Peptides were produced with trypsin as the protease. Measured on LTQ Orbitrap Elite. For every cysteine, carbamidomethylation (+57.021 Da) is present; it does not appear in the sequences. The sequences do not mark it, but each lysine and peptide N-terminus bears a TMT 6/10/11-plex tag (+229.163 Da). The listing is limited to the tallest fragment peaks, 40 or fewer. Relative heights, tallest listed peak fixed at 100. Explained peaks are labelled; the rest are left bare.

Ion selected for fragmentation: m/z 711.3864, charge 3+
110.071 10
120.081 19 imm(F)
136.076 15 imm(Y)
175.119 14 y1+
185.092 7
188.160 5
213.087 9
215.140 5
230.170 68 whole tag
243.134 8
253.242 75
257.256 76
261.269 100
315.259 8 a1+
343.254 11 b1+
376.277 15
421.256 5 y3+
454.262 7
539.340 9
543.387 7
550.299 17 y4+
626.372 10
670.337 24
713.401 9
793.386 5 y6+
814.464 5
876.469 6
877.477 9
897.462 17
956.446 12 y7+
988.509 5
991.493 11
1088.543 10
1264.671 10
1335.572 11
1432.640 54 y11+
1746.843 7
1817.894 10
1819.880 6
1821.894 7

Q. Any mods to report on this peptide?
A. No, nothing to report.

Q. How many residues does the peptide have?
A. 13 residues in total.

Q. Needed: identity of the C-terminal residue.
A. Arginine, written R.

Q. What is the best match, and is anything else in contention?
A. LKPSYEYQDEVFR
How sure: 0.99